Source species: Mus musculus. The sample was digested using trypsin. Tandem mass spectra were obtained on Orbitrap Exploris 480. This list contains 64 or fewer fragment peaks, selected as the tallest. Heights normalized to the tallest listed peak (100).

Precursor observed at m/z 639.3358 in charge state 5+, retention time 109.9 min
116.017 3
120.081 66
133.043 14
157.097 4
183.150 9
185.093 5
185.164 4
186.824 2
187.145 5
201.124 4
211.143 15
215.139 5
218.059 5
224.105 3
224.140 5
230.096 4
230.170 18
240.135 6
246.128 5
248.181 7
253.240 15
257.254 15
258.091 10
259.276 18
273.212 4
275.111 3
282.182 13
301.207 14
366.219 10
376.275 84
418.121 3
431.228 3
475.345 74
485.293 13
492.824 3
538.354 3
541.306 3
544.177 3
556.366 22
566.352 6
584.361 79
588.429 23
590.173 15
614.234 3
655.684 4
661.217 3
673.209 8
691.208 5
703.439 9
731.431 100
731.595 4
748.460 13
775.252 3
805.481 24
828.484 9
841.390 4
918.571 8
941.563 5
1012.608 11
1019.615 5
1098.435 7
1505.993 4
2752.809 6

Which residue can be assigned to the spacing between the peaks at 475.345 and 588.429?
gap=113.084; residue=leucine or isoleucine (L/I); residue mass=113.084

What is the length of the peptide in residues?
It has 26 residues.

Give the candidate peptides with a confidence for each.
1. [TMT6plex]-APSVFPLAPC[Carbamidomethyl]C[Carbamidomethyl]GDTPSSTVTLGC[Carbamidomethyl]LVK[TMT6plex] (0.99)

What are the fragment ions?
120.081 is Imm-F, 133.043 is Imm-C(cam), 157.097 is int(PS-CO), 183.150 is int(PL-CO), 185.093 is int(PS), 187.145 is int(TL-CO), 201.124 is int(TV), 211.143 is int(PL), 215.139 is int(TL), 218.059 is int(C[Carbamidomethyl]G), 230.096 is int(PC[Carbamidomethyl]-CO), 230.170 is tag ion, 258.091 is int(PC[Carbamidomethyl]), 273.212 is a1, 282.182 is int(PLA), 301.207 is b1, 366.219 is y4-NH3++, 376.275 is y1, 418.121 is int(PC[Carbamidomethyl]C[Carbamidomethyl]), 431.228 is int(PSVF), 475.345 is y2, 485.293 is b3, 556.366 is a4, 566.352 is b4-H2O, 584.361 is b4, 588.429 is y3, 590.173 is int(PC[Carbamidomethyl]C[Carbamidomethyl]GD), 703.439 is a5, 731.431 is b5, 748.460 is y4, 805.481 is y5, 828.484 is b6, 918.571 is y6, 941.563 is b7, 1012.608 is b8, 1019.615 is y7

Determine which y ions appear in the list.
y1, y2, y3, y4, y5, y6 and y7.

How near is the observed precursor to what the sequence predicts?
Taking 639.3360 as the calculated m/z, the error equals -0.3 ppm.